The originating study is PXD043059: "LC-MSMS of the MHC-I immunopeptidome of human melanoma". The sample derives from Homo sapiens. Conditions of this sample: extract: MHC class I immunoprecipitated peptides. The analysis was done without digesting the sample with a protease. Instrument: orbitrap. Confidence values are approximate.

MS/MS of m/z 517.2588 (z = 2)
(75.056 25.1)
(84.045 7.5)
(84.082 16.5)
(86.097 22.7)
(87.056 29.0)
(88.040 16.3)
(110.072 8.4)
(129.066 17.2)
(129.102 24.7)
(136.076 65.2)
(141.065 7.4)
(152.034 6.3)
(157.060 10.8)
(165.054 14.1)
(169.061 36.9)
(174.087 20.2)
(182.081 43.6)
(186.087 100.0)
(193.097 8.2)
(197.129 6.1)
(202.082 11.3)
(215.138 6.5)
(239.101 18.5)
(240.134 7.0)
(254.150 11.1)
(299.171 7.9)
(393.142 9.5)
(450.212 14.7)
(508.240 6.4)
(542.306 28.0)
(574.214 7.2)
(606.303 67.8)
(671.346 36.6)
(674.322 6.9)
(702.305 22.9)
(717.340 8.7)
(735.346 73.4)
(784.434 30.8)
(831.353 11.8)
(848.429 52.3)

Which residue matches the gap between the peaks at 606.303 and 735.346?
Subtraction gives 129.043, which matches the residue mass of glutamate (E) (129.043).

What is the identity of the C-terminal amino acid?
Methionine, i.e. M.

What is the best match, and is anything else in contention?
GQIEGVRQM(+15.99) (99%)

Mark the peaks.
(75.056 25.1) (unknown)
(84.045 7.5) (immonium E-H2O)
(84.082 16.5) (unknown)
(86.097 22.7) (immonium L/I)
(87.056 29.0) (unknown)
(88.040 16.3) (unknown)
(110.072 8.4) (unknown)
(129.066 17.2) (unknown)
(129.102 24.7) (unknown)
(136.076 65.2) (unknown)
(141.065 7.4) (unknown)
(152.034 6.3) (unknown)
(157.060 10.8) (unknown)
(165.054 14.1) (unknown)
(169.061 36.9) (b2-NH3)
(174.087 20.2) (unknown)
(182.081 43.6) (unknown)
(186.087 100.0) (b2)
(193.097 8.2) (unknown)
(197.129 6.1) (unknown)
(202.082 11.3) (unknown)
(215.138 6.5) (unknown)
(239.101 18.5) (unknown)
(240.134 7.0) (unknown)
(254.150 11.1) (unknown)
(299.171 7.9) (b3)
(393.142 9.5) (unknown)
(450.212 14.7) (y3)
(508.240 6.4) (unknown)
(542.306 28.0) (y5-CH4SO)
(574.214 7.2) (unknown)
(606.303 67.8) (y5)
(671.346 36.6) (y6-CH4SO)
(674.322 6.9) (unknown)
(702.305 22.9) (unknown)
(717.340 8.7) (y6-H2O)
(735.346 73.4) (y6)
(784.434 30.8) (y7-CH4SO)
(831.353 11.8) (unknown)
(848.429 52.3) (y7)

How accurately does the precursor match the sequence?
With a calculated m/z of 517.2584, the error comes to +0.8 ppm.

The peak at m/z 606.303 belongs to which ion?
The ion at m/z 606.303 is y5, corresponding to the last 5 residues (GVRQM), charge 1+.

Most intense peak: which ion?
The annotation at m/z 186.087 is b2, which stands for the first 2 residues (GQ), charge 1+.